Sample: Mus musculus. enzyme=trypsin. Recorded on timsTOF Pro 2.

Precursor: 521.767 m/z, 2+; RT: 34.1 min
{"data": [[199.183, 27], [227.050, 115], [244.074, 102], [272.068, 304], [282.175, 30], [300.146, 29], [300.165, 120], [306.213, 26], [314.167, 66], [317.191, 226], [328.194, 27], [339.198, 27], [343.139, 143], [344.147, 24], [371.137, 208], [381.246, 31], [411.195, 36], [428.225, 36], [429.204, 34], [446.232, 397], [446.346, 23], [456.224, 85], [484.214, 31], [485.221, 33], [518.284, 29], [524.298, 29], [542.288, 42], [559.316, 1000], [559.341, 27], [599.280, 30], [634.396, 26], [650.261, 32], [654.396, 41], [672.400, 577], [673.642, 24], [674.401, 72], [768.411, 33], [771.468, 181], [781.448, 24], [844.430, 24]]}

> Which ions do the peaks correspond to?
{"317.191": "y3+", "446.232": "y4+", "559.316": "y5+", "672.400": "y6+", "771.468": "y7+", "272.068": "b2+", "371.137": "b3+", "484.214": "b4+", "300.165": "y3-NH3+", "428.225": "y4-H2O+", "429.204": "y4-NH3+", "542.288": "y5-NH3+", "654.396": "y6-H2O+", "328.194": "y6-NH3++", "244.074": "a2+", "343.139": "a3+", "456.224": "a4+", "314.167": "internal LEA"}

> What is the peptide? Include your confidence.
C[+57.0215]Q[-17.0265]VLLEAAR
Posterior probability: 90%
Competing matches: n/a